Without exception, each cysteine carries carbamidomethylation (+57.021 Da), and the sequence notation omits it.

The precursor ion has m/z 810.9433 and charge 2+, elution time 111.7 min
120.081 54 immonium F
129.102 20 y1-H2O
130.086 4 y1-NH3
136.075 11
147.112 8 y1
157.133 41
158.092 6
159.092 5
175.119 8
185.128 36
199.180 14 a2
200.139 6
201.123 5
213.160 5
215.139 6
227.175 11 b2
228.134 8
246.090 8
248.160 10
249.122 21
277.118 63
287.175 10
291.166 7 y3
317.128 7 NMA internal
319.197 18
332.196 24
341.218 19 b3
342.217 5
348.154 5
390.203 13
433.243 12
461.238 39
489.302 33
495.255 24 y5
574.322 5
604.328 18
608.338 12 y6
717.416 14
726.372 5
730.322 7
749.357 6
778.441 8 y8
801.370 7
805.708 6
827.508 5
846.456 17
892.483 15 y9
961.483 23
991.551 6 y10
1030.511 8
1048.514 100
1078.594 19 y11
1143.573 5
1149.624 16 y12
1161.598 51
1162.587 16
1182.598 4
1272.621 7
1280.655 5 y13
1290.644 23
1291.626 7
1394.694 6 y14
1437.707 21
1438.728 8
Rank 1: ILNMASVNGLIGFSGK (0.99)
Elemental formula: C72H121N19O21S; Precursor mass error: +0.9 ppm; Species: Bacillus atrophaeus; Precursor neutral mass: 1619.872 Da

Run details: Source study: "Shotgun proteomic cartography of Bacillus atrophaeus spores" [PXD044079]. The sample comes from Bacillus atrophaeus ATCC 9372. Conditions of this sample: strain: ATCC 9372; material: spores; extract: SDS-PAGE single band, trypsin digest. Digestion of the proteins employed trypsin. The instrument in this experiment was Q Exactive HF.